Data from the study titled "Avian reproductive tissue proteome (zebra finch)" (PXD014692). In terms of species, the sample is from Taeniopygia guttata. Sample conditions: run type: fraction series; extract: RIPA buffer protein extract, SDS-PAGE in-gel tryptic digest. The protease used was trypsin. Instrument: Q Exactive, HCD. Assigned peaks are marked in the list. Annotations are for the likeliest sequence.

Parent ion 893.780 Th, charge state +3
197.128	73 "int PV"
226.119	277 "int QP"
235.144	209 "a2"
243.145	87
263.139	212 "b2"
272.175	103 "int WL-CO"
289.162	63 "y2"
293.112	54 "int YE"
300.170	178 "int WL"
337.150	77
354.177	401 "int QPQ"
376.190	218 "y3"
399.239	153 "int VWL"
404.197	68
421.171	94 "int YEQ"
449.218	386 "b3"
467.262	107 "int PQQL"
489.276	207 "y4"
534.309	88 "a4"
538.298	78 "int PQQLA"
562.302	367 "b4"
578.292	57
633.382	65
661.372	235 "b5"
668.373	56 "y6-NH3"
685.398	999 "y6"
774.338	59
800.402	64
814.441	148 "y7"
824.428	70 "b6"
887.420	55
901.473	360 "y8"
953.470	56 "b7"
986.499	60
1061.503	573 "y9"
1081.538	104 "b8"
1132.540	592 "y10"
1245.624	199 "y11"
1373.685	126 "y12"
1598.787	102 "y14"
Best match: YVWLVYEQPQQLAC[+57.0215]SEPVLSNR
Chance of being right: 99%
Monoisotopic mass: 2678.3163 Da
Explained intensity: 92%
Residues whose order the peaks leave open: Y1-V2, P9-Q10, P17-V18, N21-R22